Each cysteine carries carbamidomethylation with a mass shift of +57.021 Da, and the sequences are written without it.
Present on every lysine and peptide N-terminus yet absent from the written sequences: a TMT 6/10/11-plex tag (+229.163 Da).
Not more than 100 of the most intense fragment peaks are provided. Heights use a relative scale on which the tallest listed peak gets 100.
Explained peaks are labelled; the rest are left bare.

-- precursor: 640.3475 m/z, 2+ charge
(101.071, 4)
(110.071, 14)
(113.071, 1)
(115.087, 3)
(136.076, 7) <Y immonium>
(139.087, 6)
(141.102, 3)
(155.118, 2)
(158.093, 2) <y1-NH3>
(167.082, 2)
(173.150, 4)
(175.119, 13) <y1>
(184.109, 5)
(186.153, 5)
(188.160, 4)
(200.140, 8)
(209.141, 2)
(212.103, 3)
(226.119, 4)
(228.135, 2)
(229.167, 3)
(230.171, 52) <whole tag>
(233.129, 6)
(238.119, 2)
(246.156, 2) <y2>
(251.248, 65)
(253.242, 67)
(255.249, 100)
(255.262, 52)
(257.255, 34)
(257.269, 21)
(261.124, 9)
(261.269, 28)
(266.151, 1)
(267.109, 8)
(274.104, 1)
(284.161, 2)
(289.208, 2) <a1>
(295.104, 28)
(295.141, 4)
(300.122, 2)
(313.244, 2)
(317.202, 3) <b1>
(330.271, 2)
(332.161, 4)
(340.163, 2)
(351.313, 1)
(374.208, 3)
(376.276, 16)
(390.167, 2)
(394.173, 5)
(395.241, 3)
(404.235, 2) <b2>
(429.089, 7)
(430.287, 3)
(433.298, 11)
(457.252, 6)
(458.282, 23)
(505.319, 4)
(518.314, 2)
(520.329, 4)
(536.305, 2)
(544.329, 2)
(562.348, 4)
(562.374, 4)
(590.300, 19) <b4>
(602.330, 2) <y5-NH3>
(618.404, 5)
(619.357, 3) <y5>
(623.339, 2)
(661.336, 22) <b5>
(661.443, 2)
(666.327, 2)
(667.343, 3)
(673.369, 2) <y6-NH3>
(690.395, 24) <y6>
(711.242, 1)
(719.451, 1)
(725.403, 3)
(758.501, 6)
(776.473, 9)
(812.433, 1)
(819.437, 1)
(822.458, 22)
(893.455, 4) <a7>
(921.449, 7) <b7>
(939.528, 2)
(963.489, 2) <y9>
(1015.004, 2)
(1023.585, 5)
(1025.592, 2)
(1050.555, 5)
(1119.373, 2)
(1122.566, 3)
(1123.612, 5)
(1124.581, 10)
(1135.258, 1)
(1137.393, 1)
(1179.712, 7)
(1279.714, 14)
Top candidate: SSADAPYIAR
Confidence: fairly confident, 85%
Also possible: n/a
Monoisotopic mass: 1278.6771 Da; Precursor mass error: +2.6 ppm; Explained intensity: 19%; Bond coverage: 7 of 9; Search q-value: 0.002; From protein: Acetyl-CoA acyltransferase 2 (A0A3Q2ECR0); Protein positions: 62-71; Protein's organism: Cyprinodon variegatus; Precursor neutral mass: 1278.680 Da

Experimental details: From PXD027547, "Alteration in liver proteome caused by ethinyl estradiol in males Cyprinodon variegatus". The biological material was derived from Cyprinodon variegatus. The sample: run type: fraction series; material: liver; sex: male; TMT mix: 5 ethinyl estradiol 100 ng/L pools and 5 solvent control (DMSO) pools; time: 7 days exposure. The sample was digested using trypsin. Analysis was carried out on LTQ Orbitrap Elite.